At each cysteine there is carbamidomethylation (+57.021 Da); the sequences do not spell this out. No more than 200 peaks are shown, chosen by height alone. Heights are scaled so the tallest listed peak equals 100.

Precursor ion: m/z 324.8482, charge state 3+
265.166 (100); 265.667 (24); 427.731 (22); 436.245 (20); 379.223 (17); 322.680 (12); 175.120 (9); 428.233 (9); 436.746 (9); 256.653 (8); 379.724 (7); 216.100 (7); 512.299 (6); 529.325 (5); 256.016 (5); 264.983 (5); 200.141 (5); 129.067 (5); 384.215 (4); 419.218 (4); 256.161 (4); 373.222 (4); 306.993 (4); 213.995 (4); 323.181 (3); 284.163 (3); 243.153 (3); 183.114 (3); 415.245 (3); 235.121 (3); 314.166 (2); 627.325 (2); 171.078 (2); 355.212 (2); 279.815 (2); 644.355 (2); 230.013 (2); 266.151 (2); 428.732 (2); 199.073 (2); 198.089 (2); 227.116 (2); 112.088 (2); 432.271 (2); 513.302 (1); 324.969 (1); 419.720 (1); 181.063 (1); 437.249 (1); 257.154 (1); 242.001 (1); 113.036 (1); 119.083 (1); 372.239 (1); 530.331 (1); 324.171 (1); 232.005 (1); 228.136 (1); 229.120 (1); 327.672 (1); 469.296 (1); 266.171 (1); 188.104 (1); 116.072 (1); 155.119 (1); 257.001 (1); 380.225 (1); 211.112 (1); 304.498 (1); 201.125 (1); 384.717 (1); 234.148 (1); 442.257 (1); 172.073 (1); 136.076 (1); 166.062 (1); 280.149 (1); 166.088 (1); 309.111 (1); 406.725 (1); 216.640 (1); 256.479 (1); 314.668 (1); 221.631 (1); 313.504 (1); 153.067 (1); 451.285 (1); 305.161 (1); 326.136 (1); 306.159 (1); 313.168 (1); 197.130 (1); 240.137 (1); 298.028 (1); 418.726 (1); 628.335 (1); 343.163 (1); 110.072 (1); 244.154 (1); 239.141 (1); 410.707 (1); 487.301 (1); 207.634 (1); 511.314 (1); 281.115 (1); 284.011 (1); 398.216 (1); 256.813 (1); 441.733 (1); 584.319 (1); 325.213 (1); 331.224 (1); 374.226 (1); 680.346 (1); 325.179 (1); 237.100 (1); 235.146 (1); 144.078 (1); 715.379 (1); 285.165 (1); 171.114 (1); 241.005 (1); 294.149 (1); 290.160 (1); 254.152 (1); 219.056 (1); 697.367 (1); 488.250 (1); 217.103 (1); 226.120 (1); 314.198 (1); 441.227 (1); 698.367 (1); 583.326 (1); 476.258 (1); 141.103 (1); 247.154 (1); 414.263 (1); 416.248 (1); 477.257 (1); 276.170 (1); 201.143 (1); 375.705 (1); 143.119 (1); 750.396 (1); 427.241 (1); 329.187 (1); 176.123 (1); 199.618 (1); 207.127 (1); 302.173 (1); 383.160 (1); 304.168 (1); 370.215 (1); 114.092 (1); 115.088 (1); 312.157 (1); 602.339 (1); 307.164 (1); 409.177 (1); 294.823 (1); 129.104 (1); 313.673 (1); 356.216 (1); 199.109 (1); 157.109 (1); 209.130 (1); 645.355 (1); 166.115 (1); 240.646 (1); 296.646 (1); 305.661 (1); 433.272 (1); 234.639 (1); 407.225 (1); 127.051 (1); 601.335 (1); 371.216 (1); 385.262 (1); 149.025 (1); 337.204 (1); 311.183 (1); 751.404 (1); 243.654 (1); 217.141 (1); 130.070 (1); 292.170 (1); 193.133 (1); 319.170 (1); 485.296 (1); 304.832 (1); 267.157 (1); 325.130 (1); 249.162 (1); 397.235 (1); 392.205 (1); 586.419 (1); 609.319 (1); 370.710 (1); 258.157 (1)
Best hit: TNIDPTRR, very strong, 99%
Modified residues: none
Formula: C39H69N15O14
Matched intensity: 72%
Cleavages seen: 7 of 7
From protein: Centrosomal protein of 76 kDa (CEP76, Q8TAP6)
Protein positions: 99-106
Labelled peaks: 175.120 y1, 331.224 y2, 166.115 y2²⁺, 432.271 y3, 216.640 y3²⁺, 529.325 y4, 265.166 y4²⁺, 644.355 y5, 322.680 y5²⁺, 379.223 y6²⁺, 436.245 y7²⁺, 216.100 b2, 329.187 b3, 157.109 y1-H2O, 314.198 y2-NH3, 414.263 y3-H2O, 415.245 y3-NH3, 207.634 y3-H2O²⁺, 511.314 y4-H2O, 512.299 y4-NH3, 256.161 y4-H2O²⁺, 256.653 y4-NH3²⁺, 627.325 y5-NH3, 314.166 y5-NH3²⁺, 370.215 y6-H2O²⁺, 370.710 y6-NH3²⁺, 427.241 y7-H2O²⁺, 427.731 y7-NH3²⁺, 198.089 b2-H2O, 199.073 b2-NH3, 312.157 b3-NH3, 188.104 a2, 319.170 prec-NH3³⁺, 171.114 int PT-CO, 199.109 int PT, 200.141 int NI-CO, 201.125 int ID-CO, 228.136 int NI, 229.120 int ID, 258.157 int TR, 337.204 int PTR-H2O, 343.163 int NID, 355.212 int PTR, 112.088 imm R-NH3, 176.123 y1 M+1, 201.143 int NI-CO M+1, 217.103 b2 M+1, 217.141 y3²⁺ M+1, 257.154 y4-NH3²⁺ M+1, 265.667 y4²⁺ M+1, 266.171 y4²⁺ M+2, 314.668 y5-NH3²⁺ M+1, 323.181 y5²⁺ M+1, 356.216 int PTR M+1, 379.724 y6²⁺ M+1, 380.225 y6²⁺ M+2, 416.248 y3-NH3 M+1, 428.233 y7-NH3²⁺ M+1, 428.732 y7-NH3²⁺ M+2, 433.272 y3 M+1, 436.746 y7²⁺ M+1, 437.249 y7²⁺ M+2, 513.302 y4-NH3 M+1, 530.331 y4 M+1, 645.355 y5 M+1

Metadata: The material is from Homo sapiens. The digest was prepared with trypsin. Fragmentation type: HCD.